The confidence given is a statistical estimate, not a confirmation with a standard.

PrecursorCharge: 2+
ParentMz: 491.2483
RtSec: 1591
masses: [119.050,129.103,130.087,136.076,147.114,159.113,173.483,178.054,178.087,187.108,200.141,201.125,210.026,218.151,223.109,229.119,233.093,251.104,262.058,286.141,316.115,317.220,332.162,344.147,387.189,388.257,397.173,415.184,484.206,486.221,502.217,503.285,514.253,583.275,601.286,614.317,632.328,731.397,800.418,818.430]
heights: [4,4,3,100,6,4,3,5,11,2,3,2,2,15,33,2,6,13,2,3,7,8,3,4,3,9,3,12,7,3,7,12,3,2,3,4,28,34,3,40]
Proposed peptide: YSVEDAVAK
Match confidence: 0.99
PTMs: none | Chemical formula: C43H68N10O16 | Mass error: +0.6 ppm | Intensity explained: 86% | Bonds covered: 8 of 8 | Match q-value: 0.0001 | Source protein: Large ribosomal subunit protein uL1 (rplA, Q727D0) | Location: 21-29 | Protein's organism: Nitratidesulfovibrio vulgaris | Measured neutral mass: 980.482 Da | Order not shown by the fragments: none
Matched peaks: y1-18 = 129.103; y1-17 = 130.087; Y immonium = 136.076; y1 = 147.114; internal SV-28 = 159.113; internal SV = 187.108; y2-18 = 200.141; y2-17 = 201.125; y2 = 218.151; a2 = 223.109; internal VE = 229.119; b2-18 = 233.093; b2 = 251.104; internal DAV = 286.141; internal EDA = 316.115; y3 = 317.220; b3-18 = 332.162; internal VED = 344.147; y4 = 388.257; internal VEDA = 415.184; y5 = 503.285; y6-18 = 614.317; y6 = 632.328; y7 = 731.397; y8-18 = 800.418; y8 = 818.430

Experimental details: Organism of origin: Nitratidesulfovibrio vulgaris str. Hildenborough. The sample: strain: Hildenborough DSM 644; material: whole cell pellet; treatment: no sulfamethoxazole; dose: 0 µM; medium: hydrogen, acetate, sulfate; time: day 31, late stationary phase; extract: tryptic digest of crude extract. Proteolysis was carried out with trypsin. Which instrument and fragmentation? Orbitrap Fusion and HCD.